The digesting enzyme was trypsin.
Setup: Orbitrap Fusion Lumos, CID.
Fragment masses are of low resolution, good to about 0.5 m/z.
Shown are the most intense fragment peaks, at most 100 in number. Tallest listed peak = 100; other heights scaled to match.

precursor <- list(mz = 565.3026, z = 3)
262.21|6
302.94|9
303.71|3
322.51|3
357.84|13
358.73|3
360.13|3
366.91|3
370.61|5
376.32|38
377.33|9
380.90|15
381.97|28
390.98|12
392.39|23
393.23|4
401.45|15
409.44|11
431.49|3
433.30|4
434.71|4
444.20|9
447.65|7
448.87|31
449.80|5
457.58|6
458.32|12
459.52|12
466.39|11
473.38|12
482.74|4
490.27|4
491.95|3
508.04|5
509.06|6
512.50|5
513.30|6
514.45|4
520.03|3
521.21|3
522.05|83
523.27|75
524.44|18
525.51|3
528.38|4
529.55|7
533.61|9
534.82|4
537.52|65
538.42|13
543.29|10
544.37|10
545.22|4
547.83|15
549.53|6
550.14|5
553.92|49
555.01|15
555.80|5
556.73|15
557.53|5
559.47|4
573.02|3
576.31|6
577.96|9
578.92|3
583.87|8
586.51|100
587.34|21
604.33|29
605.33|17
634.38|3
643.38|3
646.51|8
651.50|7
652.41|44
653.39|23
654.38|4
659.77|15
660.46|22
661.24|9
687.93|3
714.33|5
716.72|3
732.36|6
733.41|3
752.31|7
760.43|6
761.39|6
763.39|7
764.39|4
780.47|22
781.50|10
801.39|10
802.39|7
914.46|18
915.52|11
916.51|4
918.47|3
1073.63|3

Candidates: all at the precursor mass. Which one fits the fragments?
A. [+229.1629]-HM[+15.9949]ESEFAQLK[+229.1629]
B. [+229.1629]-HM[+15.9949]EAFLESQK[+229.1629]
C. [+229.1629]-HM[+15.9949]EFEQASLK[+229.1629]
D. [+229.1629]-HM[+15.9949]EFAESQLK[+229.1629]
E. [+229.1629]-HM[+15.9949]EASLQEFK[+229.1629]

E; [+229.1629]-HM[+15.9949]EASLQEFK[+229.1629]. The b and y ions that match come to 7 for A, 9 for B, 9 for C, 7 for D and 20 for E.

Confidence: 99%
Assignments:
| m/z | ion |
|---|---|
| 376.32 | y1 +K[+229.1629] |
| 652.41 | y3 +EF |
| 780.47 | y4 +Q |
| 390.98 | y4(2+) |
| 643.38 | b3 +[+229.1629]-HM[+15.9949]E |
| 714.33 | b4 +A |
| 357.84 | b4(2+) |
| 801.39 | b5 +S |
| 401.45 | b5(2+) |
| 914.46 | b6 +L |
| 522.05 | b7(2+) +Q |
| 586.51 | b8(2+) +E |
| 659.77 | b9(2+) +F |
| 634.38 | y3-H2O |
| 392.39 | b5-H2O(2+) |
| 448.87 | b6-H2O(2+) |
| 377.33 | y1 iso1 |
| 653.39 | y3 iso1 |
| 781.50 | y4 iso1 |
| 915.52 | b6 iso1 |